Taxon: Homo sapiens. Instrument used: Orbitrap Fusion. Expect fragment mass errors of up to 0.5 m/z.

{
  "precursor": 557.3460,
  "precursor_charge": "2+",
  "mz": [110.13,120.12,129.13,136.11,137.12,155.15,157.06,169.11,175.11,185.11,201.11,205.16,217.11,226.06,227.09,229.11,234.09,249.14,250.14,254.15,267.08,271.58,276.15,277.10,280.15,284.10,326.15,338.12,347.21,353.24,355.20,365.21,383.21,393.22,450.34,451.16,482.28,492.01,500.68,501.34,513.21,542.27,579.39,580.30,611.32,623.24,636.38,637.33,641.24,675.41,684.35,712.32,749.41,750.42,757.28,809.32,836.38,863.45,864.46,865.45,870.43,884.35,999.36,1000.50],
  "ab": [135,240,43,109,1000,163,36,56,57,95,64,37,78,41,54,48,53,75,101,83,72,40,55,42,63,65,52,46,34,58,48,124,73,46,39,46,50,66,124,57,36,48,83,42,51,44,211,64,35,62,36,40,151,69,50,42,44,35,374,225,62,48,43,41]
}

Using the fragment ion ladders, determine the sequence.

The neutral mass calculated from the precursor m/z 557.3460 and charge 2+ is 1112.677 Da.

Reading from the C-terminal end, the y series starts at water plus a proton (19.018):
y(n) 155.15: +136.13 = a stretch of undetermined residues
y(n) 254.15: +99.00 = V
y(n) 353.24: +99.09 = V
y(n) 482.28: +129.04 = E
y(n) 579.39: +97.11 = P
y(n) 636.38: +56.99 = G
y(n) 749.41: +113.03 = L/I
y(n) 864.46: +115.05 = D
MH+ minus the last y ion: 249.22 = a stretch of undetermined residues

Take a proton (1.007) as the start and read the b series from the N-terminus:
b(n) 250.14: +249.13 = a stretch of undetermined residues
b(n) 365.21: +115.07 = D

Sequence with mass gaps: {249.13}DLGPEVV{136.13}. L is written for L/I.

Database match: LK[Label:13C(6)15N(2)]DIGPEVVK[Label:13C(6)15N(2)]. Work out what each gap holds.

LK[Label:13C(6)15N(2)] weighs 249.193, for the gap of 249.13.
K[Label:13C(6)15N(2)] weighs 136.109, for the gap of 136.13.
Peptide mass: 1112.678 Da (calculated).

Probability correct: 99%
Annotation: y(1) = 155.15, y(2) = 254.15, y(3) = 353.24, y(4) = 482.28, y(5) = 579.39, y(6) = 636.38, y(7) = 749.41, y(8) = 864.46, y(9)²⁺ = 500.68, b(2) = 250.14, b(3) = 365.21, y(1)-H2O = 137.12, b(3)-H2O = 347.21, a(4) = 450.34, y(5) isotope = 580.30, y(6) isotope = 637.33, y(7) isotope = 750.42, y(8) isotope = 865.45